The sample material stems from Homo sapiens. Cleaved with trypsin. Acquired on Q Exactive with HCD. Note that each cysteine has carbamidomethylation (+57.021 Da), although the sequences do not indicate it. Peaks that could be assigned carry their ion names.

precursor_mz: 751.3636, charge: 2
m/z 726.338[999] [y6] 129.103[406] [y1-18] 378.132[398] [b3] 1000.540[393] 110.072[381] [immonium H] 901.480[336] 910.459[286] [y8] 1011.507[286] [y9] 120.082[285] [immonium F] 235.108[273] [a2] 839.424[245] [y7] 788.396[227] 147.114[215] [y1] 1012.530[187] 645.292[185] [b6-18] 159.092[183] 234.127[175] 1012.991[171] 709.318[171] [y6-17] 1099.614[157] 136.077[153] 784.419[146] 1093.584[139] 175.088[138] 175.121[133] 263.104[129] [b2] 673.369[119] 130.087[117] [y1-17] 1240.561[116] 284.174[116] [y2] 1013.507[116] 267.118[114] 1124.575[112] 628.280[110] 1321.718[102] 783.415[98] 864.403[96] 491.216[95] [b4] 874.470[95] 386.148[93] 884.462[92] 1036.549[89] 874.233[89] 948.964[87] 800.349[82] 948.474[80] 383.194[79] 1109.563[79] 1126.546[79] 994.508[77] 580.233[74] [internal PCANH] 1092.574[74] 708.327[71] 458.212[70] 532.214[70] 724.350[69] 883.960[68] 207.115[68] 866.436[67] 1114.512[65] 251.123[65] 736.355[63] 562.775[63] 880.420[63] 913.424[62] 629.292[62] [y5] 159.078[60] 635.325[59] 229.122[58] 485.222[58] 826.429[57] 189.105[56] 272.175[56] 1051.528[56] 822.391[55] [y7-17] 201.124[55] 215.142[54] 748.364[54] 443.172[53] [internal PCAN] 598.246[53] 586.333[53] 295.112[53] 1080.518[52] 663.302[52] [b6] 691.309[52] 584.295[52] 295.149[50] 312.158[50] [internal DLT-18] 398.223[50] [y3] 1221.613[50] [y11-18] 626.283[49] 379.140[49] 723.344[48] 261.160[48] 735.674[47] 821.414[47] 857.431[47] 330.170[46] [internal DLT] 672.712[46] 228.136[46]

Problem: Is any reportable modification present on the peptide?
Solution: Affirmative: deamidation on N1.

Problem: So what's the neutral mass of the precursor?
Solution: 1500.713 Da, which is the difference m/z − 1.00728 multiplied by 2.

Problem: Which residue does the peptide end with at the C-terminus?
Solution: It is lysine (K).

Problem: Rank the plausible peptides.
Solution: N[Deamidated]FDLTAIPCANHK (very strong)

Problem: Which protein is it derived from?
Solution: Acetyl-CoA carboxylase 1 (ACACA, Q13085), residues 1388 to 1400.

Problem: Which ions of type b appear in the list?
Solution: b2, b3, b4 and b6.